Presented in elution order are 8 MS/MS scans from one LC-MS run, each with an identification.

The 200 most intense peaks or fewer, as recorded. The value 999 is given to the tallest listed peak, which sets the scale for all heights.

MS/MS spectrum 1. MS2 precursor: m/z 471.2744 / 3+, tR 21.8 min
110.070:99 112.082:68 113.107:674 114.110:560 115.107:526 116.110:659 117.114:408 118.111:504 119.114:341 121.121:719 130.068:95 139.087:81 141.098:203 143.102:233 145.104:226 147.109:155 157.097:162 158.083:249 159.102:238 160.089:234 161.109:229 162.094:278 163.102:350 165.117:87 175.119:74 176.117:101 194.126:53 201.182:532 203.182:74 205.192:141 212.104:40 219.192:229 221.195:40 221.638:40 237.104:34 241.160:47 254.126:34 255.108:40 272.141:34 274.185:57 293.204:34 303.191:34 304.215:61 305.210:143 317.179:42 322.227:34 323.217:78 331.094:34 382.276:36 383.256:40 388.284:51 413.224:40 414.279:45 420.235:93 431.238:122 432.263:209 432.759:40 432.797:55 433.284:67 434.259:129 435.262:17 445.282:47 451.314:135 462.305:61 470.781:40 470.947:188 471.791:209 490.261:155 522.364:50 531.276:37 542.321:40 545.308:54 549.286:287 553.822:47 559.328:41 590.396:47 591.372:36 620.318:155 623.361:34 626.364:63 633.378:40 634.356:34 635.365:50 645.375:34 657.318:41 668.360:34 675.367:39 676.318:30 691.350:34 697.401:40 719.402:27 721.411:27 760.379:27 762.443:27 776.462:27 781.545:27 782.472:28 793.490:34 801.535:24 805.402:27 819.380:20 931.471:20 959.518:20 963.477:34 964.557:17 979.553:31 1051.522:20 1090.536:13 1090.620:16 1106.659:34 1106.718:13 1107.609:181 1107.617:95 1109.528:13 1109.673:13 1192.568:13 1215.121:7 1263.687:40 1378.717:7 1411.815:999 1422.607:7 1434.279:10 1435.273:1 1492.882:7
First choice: (itraq8)-EDAANRK(itraq8)
How sure: highly likely, 90%
Alternatives: none in contention
Backbone bonds with an ion: 6 of 6
Annotation: 113.107 [reporter ion] | 114.110 [reporter ion] | 115.107 [reporter ion] | 116.110 [reporter ion] | 117.114 [reporter ion] | 118.111 [reporter ion] | 119.114 [reporter ion] | 121.121 [reporter ion] | 304.215 [y2 2+] | 432.263 [y5 2+] | 434.259 [b1] | 435.262 [b1 13C] | 451.314 [y1] | 531.276 [b2-H2O] | 549.286 [b2] | 590.396 [y2-NH3] | 620.318 [b3] | 691.350 [b4] | 805.402 [b5] | 1411.815 [parent]

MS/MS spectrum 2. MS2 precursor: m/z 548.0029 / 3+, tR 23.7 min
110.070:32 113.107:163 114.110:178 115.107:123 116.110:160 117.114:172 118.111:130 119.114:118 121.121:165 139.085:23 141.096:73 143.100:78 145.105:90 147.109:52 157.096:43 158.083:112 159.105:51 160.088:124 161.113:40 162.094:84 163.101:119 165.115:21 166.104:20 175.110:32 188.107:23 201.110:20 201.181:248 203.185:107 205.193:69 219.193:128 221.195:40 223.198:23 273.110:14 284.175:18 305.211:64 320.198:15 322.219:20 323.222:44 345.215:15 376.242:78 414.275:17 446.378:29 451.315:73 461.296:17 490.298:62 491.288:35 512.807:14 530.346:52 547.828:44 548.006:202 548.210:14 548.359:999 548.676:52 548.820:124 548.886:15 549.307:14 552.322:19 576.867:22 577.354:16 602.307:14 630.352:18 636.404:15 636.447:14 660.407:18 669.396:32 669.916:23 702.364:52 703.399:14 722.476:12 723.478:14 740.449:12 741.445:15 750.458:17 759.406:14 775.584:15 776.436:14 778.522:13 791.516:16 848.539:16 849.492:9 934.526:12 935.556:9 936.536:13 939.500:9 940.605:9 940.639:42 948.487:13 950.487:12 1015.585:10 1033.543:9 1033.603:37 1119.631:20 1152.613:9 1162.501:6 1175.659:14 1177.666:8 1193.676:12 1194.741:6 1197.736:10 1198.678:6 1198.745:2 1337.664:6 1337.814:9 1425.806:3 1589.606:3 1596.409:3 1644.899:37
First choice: (itraq8)-ANPDGK(itraq8)K(itraq8)
How sure: highly likely, 90%
Alternatives: none in contention
Backbone bonds with an ion: 5 of 6
Organism: Homo sapiens
Annotation: 113.107 [reporter ion] | 114.110 [reporter ion] | 115.107 [reporter ion] | 116.110 [reporter ion] | 117.114 [reporter ion] | 118.111 [reporter ion] | 119.114 [reporter ion] | 121.121 [reporter ion] | 305.211 [intact tag] | 376.242 [b1] | 451.315 [y1] | 490.298 [b2] | 548.006 [parent 3+] | 576.867 [y5 2+] | 702.364 [b4] | 759.406 [b5] | 940.639 [y3]

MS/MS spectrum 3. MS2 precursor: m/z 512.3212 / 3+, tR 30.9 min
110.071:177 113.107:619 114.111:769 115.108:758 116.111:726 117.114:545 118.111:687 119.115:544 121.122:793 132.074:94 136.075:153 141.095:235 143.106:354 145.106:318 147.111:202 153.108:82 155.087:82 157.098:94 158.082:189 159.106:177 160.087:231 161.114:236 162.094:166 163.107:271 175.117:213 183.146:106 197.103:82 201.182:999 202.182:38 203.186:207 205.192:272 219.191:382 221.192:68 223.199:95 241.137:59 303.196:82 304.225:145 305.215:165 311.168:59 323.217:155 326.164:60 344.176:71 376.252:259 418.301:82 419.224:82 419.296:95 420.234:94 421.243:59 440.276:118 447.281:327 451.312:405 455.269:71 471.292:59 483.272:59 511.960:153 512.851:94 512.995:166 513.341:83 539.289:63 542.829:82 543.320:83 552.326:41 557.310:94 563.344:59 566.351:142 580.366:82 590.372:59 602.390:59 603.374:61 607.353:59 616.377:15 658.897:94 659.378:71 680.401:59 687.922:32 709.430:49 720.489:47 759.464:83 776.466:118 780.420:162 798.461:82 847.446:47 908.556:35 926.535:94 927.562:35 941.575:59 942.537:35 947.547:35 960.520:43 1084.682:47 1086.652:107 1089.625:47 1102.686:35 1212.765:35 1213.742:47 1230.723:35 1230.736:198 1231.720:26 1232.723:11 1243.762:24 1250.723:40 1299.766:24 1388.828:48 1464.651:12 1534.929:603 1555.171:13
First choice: (itraq8)-AAVGRPLDK(itraq8)
How sure: highly likely, 90%
Alternatives: none in contention
Backbone bonds with an ion: 6 of 8
Organism: Homo sapiens
Annotation: 113.107 [reporter ion] | 114.111 [reporter ion] | 115.108 [reporter ion] | 116.111 [reporter ion] | 117.114 [reporter ion] | 118.111 [reporter ion] | 119.115 [reporter ion] | 121.122 [reporter ion] | 305.215 [intact tag] | 376.252 [b1] | 419.296 [a2] | 447.281 [b2] | 451.312 [y1] | 542.829 [b8 2+] | 566.351 [y2] | 580.366 [y8 2+] | 603.374 [b4] | 759.464 [b5]

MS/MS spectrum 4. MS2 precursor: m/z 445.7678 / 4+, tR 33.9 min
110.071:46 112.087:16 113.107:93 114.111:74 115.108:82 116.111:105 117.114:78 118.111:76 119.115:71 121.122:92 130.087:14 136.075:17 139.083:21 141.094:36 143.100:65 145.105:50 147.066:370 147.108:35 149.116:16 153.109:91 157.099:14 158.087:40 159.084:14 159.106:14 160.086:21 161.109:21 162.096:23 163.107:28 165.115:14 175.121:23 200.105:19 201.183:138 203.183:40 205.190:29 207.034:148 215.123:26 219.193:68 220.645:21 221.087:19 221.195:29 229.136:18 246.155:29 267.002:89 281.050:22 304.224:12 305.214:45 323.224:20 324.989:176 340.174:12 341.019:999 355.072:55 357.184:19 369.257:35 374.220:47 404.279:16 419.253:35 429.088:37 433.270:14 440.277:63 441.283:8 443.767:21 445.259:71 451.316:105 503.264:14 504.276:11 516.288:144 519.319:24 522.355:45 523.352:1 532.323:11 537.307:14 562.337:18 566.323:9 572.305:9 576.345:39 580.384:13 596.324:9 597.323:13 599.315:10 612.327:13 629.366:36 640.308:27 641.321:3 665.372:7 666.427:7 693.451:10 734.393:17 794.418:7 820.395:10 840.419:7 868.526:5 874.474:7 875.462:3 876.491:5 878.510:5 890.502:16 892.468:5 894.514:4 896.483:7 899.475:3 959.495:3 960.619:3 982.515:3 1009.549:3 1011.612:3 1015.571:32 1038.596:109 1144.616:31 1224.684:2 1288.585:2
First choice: (itraq8)-K(itraq8)EGDLIAAQAR
How sure: highly likely, 90%
Alternatives: none in contention
Backbone bonds with an ion: 7 of 10
Organism: Homo sapiens
Annotation: 112.087 [Imm-R-NH3] | 113.107 [reporter ion] | 114.111 [reporter ion] | 115.108 [reporter ion] | 116.111 [reporter ion] | 117.114 [reporter ion] | 118.111 [reporter ion] | 119.115 [reporter ion] | 121.122 [reporter ion] | 175.121 [y1] | 246.155 [y2] | 305.214 [intact tag] | 357.184 [y3-NH3] | 369.257 [b1 2+] | 374.220 [y3] | 516.288 [y5] | 576.345 [b5 2+] | 629.366 [y6] | 896.483 [y9-H2O] | 1038.596 [b4]

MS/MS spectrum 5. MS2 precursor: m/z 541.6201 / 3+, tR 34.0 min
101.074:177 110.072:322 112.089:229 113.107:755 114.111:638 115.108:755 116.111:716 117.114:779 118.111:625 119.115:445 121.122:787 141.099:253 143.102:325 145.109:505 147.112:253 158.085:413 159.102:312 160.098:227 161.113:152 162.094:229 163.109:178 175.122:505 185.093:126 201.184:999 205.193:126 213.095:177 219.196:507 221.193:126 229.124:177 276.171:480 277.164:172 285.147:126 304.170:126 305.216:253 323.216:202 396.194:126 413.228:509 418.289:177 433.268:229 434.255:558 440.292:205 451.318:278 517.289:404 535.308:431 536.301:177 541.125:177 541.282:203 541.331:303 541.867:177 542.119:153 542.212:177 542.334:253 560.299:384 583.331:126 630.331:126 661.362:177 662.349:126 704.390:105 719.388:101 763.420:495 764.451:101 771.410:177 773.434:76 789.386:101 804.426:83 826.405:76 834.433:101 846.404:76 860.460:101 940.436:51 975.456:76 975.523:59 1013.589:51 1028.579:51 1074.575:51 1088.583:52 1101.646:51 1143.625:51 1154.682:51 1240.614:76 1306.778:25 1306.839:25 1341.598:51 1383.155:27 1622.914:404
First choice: (itraq8)-ETLDAQTFHTR
How sure: almost certain, 99%
Alternatives: none in contention
Backbone bonds with an ion: 9 of 10
Organism: Homo sapiens
Annotation: 110.072 [Imm-H] | 112.089 [Imm-R-NH3] | 113.107 [reporter ion] | 114.111 [reporter ion] | 115.108 [reporter ion] | 116.111 [reporter ion] | 117.114 [reporter ion] | 118.111 [reporter ion] | 119.115 [reporter ion] | 121.122 [reporter ion] | 175.122 [y1] | 276.171 [y2] | 305.216 [intact tag] | 396.194 [y3-NH3] | 413.228 [y3] | 434.255 [b1] | 517.289 [b2-H2O] | 535.308 [b2] | 560.299 [y4] | 763.420 [b4] | 771.410 [y6-H2O] | 789.386 [y6] | 860.460 [y7] | 975.456 [y8]

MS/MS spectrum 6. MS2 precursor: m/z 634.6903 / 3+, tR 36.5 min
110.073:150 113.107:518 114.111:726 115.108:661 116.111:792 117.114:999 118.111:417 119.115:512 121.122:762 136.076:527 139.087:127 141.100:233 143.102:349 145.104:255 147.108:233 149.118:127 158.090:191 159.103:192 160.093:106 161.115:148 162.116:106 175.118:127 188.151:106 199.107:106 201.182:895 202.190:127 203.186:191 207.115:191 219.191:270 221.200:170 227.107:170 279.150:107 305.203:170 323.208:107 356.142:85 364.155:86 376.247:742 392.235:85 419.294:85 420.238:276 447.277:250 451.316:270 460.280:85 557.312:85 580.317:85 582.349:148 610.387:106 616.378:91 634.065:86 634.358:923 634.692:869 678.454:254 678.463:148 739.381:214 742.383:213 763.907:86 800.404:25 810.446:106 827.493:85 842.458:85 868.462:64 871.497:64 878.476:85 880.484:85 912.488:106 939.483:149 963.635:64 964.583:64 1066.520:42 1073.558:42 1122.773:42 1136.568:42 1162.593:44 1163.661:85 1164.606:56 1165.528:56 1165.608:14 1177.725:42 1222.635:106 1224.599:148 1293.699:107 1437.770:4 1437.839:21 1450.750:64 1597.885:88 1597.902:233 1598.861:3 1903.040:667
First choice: (itraq8)-AAYEAELGDARK(itraq8)
How sure: highly likely, 90%
Alternatives: none in contention
Backbone bonds with an ion: 4 of 11
Organism: Homo sapiens
Annotation: 113.107 [reporter ion] | 114.111 [reporter ion] | 115.108 [reporter ion] | 116.111 [reporter ion] | 117.114 [reporter ion] | 118.111 [reporter ion] | 119.115 [reporter ion] | 121.122 [reporter ion] | 136.076 [Imm-Y] | 376.247 [b1] | 419.294 [a2] | 451.316 [y1] | 582.349 [a3] | 678.454 [y3] | 739.381 [b4] | 763.907 [y11 2+] | 1163.661 [y8] | 1224.599 [b9] | 1437.770 [y10-H2O]

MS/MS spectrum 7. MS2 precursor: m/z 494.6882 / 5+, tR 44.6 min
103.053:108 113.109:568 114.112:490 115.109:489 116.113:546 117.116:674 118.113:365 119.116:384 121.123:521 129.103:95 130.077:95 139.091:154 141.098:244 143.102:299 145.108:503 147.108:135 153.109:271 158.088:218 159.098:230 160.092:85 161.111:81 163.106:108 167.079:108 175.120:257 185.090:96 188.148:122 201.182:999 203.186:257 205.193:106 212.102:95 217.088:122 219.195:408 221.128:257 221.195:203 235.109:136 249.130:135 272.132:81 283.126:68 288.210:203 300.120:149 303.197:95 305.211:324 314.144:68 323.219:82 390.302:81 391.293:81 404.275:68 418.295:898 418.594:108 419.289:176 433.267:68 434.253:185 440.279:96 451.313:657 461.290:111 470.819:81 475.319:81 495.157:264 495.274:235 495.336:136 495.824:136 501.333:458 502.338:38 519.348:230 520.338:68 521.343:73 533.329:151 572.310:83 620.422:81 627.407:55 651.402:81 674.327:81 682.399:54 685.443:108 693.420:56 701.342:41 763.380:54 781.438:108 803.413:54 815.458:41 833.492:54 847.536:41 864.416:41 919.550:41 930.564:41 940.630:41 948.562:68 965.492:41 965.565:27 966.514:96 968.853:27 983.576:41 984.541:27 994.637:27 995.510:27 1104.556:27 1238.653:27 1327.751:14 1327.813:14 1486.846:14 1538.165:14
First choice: (itraq8)-LTFDTTFSPNTGK(itraq8)K(itraq8)
How sure: highly likely, 90%
Alternatives: none in contention
Backbone bonds with an ion: 7 of 13
Organism: Homo sapiens
Annotation: 113.109 [reporter ion] | 114.112 [reporter ion] | 115.109 [reporter ion] | 116.113 [reporter ion] | 117.116 [reporter ion] | 118.113 [reporter ion] | 119.116 [reporter ion] | 305.211 [intact tag] | 390.302 [a1] | 418.295 [b1] | 451.313 [y1] | 470.819 [y3 2+] | 501.333 [b2-H2O] | 502.338 [b2-H2O 13C] | 519.348 [b2] | 521.343 [y4 2+] | 781.438 [b4] | 940.630 [y3] | 1486.846 [y8]

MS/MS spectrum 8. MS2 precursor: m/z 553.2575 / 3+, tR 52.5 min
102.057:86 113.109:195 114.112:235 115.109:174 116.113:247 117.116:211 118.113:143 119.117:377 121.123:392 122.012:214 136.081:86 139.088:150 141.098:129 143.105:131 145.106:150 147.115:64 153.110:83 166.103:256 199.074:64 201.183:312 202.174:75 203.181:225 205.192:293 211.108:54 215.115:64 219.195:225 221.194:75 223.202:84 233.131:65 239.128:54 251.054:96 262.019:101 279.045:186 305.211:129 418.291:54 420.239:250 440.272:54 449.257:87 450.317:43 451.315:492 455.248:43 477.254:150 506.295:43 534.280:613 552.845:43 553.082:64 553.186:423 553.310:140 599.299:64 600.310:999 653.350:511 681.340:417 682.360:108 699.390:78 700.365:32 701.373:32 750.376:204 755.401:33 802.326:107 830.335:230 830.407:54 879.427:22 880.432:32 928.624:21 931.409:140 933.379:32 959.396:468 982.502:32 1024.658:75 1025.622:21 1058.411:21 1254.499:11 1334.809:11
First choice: (itraq8)-DGGFC(mmts)EVC(mmts)K(itraq8)
How sure: almost certain, 99%
Alternatives: none in contention
Backbone bonds with an ion: 8 of 8
Organism: Homo sapiens
Annotation: 113.109 [reporter ion] | 114.112 [reporter ion] | 115.109 [reporter ion] | 116.113 [reporter ion] | 117.116 [reporter ion] | 118.113 [reporter ion] | 119.117 [reporter ion] | 279.045 [int. C(mmts)E] | 305.211 [intact tag] | 420.239 [b1] | 449.257 [a2] | 451.315 [y1] | 477.254 [b2] | 506.295 [a3] | 534.280 [b3] | 600.310 [y2] | 653.350 [a4] | 681.340 [b4] | 682.360 [y3-NH3] | 699.390 [y3] | 830.335 [b5] | 959.396 [b6]

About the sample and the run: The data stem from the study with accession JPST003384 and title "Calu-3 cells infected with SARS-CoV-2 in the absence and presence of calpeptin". Species sampled: Homo sapiens. Conditions of this sample: strain: Calu-3; material: cells. The protease here was trypsin. Instrument: TripleTOF 5600.